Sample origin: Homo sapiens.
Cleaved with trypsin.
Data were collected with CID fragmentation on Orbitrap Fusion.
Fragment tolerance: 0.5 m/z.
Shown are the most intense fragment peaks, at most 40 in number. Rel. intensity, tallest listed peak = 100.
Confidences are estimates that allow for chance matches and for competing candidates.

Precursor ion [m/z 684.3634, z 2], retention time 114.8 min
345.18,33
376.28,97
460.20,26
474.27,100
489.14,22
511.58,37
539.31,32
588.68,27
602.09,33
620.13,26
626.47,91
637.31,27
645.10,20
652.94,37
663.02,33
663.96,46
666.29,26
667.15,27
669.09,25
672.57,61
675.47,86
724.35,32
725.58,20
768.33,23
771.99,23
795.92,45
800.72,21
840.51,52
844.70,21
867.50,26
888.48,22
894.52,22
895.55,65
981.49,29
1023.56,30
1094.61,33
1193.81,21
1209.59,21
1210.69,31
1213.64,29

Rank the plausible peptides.
(+229.16)-DEYMVNLVR - 99%

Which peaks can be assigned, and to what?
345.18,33 b(1)
376.28,97 unknown
460.20,26 unknown
474.27,100 b(2)
489.14,22 unknown
511.58,37 unknown
539.31,32 unknown
588.68,27 unknown
602.09,33 unknown
620.13,26 unknown
626.47,91 unknown
637.31,27 b(3)
645.10,20 unknown
652.94,37 unknown
663.02,33 unknown
663.96,46 unknown
666.29,26 unknown
667.15,27 unknown
669.09,25 unknown
672.57,61 unknown
675.47,86 precursor-18(2+)
724.35,32 unknown
725.58,20 unknown
768.33,23 b(4)
771.99,23 unknown
795.92,45 unknown
800.72,21 unknown
840.51,52 unknown
844.70,21 unknown
867.50,26 b(5)
888.48,22 unknown
894.52,22 y(7)
895.55,65 unknown
981.49,29 b(6)
1023.56,30 y(8)
1094.61,33 b(7)
1193.81,21 unknown
1209.59,21 unknown
1210.69,31 unknown
1213.64,29 unknown

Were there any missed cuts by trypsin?
None.

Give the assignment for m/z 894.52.
m/z 894.52 is identified as y(7), representing the last 7 residues (YMVNLVR), charge 1+.

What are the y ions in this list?
y7 and y8.